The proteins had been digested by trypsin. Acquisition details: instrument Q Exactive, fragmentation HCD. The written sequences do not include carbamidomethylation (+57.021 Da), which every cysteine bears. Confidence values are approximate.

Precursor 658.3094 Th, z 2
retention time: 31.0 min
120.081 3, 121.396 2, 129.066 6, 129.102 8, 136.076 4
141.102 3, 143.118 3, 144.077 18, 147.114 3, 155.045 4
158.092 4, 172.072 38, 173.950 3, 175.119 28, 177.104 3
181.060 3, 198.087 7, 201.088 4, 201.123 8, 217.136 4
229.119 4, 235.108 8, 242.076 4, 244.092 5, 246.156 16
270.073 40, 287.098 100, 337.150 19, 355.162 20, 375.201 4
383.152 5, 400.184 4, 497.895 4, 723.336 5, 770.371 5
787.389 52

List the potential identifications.
1) [Carbamyl]-QDLEPSVEEAR, very likely, 85%
2) another sequence or form, long shot, 15%

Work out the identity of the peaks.
144.077 is a1+ | 158.092 is y1-NH3+ | 172.072 is b1+ | 175.119 is y1+ | 201.088 is internal-EA | 201.123 is internal-DL-CO | 229.119 is internal-DL | 246.156 is y2+ | 270.073 is b2-NH3+ | 287.098 is b2+ | 375.201 is y3+ | 383.152 is b3-NH3+ | 400.184 is b3+ | 770.371 is y7-NH3+ | 787.389 is y7+

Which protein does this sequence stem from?
DNA repair protein RAD52 homolog (RAD52, P43351), residues 194 to 204.

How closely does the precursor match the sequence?
The calculated m/z is 658.3099, so the error is -0.7 ppm.

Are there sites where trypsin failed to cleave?
No, none.